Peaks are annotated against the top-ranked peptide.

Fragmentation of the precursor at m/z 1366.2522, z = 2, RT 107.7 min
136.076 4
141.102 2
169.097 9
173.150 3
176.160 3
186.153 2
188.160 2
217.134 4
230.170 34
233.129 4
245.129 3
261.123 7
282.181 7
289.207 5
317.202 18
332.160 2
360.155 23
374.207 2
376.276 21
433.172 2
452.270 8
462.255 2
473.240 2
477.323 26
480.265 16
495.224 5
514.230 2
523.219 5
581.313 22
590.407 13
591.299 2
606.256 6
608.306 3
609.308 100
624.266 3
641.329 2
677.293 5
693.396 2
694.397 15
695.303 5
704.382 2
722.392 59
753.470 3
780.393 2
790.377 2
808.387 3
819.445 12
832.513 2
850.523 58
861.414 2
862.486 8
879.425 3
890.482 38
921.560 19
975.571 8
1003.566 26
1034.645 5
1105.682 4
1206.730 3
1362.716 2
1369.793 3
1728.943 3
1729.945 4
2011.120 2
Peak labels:
376.28: y1+ +K(+229.16)
477.32: y2+ +T
590.41: y3+ +I
753.47: y4+ +Y
850.52: y5+ +P
921.56: y6+ +A
1034.65: y7+ +L
1105.68: y8+ +A
1206.73: y9+ +T
1369.79: y10+ +Y
1728.94: y13+ +PFD
317.20: b1+ +(+229.16)-S
480.27: b2+ +Y
609.31: b3+ +E
722.39: b4+ +L
819.45: b5+ +P
890.48: b6+ +A
1003.57: b7+ +L
1362.72: b10+ +PFD
832.51: y5-H2O+
462.26: b2-H2O+
591.30: b3-H2O+
704.38: b4-H2O+
289.21: a1+
452.27: a2+
581.31: a3+
694.40: a4+
862.49: a6+
975.57: a7+
141.10: PA-CO internal
169.10: PA internal
217.13: PF-CO internal
233.13: PY-CO internal
245.13: PF internal
261.12: PY internal
282.18: LPA internal
332.16: APY internal
360.16: PFD internal
374.21: PYI internal
473.24: LPFD internal
523.22: PFDY internal
624.27: PFDYT internal
641.33: PALPFD internal
695.30: PFDYTA internal
136.08: imm(Y)
230.17: cleaved tag
1729.95: y13+ isotope
Shortlist:
#1 (+229.16)-SYELPALPFDYTALAPYITK(+229.16), 99%
Modifications: a TMT 6/10/11-plex tag on the N-terminus and a TMT 6/10/11-plex tag on K20
Chemical formula: C126[13C]8H201N23[15N]2O35
Monoisotopic mass: 2730.4926 Da
Precursor error: -1.0 ppm
Bond coverage: 17 of 19
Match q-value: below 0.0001
Order taken from the database: P8-D10

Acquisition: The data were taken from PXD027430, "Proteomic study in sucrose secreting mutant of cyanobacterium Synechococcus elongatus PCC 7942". Taxonomy: Synechococcus elongatus PCC 7942 = FACHB-805. Conditions of this sample: strain: PCC 7942. The peptides come from proteins digested with trypsin. The measurements were made on Q Exactive HF.